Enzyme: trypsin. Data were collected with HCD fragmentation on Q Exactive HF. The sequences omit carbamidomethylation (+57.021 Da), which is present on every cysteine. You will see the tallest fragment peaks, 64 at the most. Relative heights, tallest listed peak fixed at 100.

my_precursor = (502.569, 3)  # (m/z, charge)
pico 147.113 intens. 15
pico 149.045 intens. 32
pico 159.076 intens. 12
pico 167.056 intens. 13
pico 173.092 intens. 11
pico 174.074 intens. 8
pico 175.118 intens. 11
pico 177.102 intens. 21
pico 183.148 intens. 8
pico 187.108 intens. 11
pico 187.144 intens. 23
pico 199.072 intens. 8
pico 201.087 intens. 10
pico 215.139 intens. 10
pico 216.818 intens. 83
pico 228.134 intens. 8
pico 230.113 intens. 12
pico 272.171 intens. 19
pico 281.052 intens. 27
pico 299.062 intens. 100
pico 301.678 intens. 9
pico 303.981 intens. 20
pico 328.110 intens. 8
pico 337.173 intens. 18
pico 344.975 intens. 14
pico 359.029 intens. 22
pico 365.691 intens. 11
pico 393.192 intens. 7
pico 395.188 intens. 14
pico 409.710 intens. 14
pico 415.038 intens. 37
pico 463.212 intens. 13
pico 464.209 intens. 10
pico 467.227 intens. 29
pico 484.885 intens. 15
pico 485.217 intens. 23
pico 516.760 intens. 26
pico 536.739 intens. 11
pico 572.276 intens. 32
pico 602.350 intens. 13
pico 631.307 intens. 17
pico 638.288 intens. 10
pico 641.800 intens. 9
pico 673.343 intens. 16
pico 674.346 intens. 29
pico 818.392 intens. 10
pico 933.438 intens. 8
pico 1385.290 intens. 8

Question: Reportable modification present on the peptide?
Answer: Negative.

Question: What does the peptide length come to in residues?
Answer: 13 residues long.

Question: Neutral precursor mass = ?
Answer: Mass (neutral) 1504.685 Da, computed as (m/z − 1.00728) × 3.

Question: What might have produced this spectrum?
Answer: EDTQVDSEARPMK
Confidence in the match: firm

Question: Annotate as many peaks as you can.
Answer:
  147.113 y1
  602.350 y5
  301.678 y5^2+
  409.710 y7^2+
  933.438 y8
  467.227 y8^2+
  516.760 y9^2+
  631.307 y11^2+
  572.276 y10-NH3^2+
  328.110 b3-H2O

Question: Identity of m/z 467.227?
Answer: The annotation at m/z 467.227 is y8^2+, which stands for the last 8 residues (DSEARPMK), charge 2+.

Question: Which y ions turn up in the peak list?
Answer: y1, y5, y7, y8, y9 and y11.

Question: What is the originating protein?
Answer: Neural cell adhesion molecule L1 (L1CAM, A0A3Q1MLS9), residues 1295 to 1307.